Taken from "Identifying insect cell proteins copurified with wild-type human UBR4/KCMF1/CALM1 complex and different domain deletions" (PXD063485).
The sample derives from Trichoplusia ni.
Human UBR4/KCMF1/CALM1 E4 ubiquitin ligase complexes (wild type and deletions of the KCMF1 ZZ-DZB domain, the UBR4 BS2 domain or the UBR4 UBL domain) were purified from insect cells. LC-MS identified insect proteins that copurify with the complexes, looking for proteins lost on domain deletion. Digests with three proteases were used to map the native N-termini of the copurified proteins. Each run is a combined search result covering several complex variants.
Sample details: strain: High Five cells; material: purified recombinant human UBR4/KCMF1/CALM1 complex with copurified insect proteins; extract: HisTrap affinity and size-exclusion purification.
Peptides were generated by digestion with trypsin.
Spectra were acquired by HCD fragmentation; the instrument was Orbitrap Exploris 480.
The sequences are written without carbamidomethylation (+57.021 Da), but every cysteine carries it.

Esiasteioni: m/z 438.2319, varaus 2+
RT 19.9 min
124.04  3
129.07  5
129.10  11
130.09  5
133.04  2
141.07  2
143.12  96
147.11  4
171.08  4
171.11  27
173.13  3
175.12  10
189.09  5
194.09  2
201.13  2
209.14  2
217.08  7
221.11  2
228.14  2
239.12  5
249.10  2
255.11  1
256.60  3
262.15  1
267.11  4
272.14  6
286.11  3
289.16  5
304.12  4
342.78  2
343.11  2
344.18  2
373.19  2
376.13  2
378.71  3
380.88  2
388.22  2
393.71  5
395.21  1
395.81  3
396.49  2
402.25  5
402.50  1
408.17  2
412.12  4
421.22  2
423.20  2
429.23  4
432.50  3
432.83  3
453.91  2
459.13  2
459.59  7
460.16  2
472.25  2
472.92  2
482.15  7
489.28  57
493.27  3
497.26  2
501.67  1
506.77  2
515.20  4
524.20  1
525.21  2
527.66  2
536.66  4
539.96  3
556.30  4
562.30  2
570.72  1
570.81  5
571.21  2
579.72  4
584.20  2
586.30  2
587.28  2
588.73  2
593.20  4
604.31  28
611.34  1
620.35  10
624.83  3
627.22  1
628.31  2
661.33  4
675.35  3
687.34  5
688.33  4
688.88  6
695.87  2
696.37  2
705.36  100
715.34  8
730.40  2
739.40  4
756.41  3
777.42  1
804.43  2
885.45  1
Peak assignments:
175.12: y1 +R
289.16: y2 +N
402.25: y3 +I
489.28: y4 +S
604.31: y5 +D
705.36: y6 +T
804.43: y7 +V
171.11: b2 +AV
272.14: y2-NH3
472.25: y4-NH3
586.30: y5-H2O
587.28: y5-NH3
687.34: y6-H2O
688.33: y6-NH3
344.18: y6-H2O++
393.71: y7-H2O++
143.12: a2
429.23: precursor-H2O++
173.13: int(VT-CO)
189.09: int(TD-CO)
201.13: int(VT)
217.08: int(TD)
228.14: int(IN)
286.11: int(TDS-H2O)
304.12: int(TDS)
Proposed peptide: AVTDSINR - confident, 99%
Modifications: none | Mass error: -1.8 ppm | Matched intensity: 64% | Backbone bonds with an ion: 7 of 7 | Observed mass: 874.449 Da | Residues the ladder does not order: none